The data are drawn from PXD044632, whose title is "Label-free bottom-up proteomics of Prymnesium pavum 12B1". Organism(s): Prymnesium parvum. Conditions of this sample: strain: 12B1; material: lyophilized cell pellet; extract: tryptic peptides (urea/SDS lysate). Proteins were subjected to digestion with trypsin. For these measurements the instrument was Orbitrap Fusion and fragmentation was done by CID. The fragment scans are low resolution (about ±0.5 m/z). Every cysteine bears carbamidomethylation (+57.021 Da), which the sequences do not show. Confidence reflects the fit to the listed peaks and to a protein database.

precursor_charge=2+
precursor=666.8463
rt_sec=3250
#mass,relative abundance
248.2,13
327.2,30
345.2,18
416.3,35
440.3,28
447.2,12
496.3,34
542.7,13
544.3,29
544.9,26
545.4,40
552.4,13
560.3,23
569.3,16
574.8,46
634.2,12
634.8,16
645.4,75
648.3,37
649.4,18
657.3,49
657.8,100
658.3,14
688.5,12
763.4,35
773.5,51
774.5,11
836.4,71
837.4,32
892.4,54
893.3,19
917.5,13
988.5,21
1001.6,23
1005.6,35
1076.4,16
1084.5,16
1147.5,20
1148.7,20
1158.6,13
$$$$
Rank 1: LAM(+15.99)DLQTQAGLR [high]
Formula: C55H97N17O19S
Theoretical neutral mass: 1331.6867 Da
Precursor error: -6.5 ppm
Explained intensity: 46%
Protein: F-actin-capping protein subunit alpha (AB1Y20_008892, A0AB34K013)
Species: Prymnesium parvum
Measured neutral mass: 1331.678 Da
Stretches of unproven order: L1-A2, G10-L11
Fragment assignments: 327.2 is y3-H2O | 345.2 is y3 | 416.3 is y4 | 447.2 is b4 | 544.3 is y5 | 560.3 is b5 | 574.8 is y10^2 | 645.4 is y6 | 657.8 is parent-H2O^2 | 688.5 is b6 | 773.5 is y7 | 774.5 is y7 isotope | 917.5 is b8 | 988.5 is b9 | 1001.6 is y9 | 1148.7 is y10 | 1158.6 is b11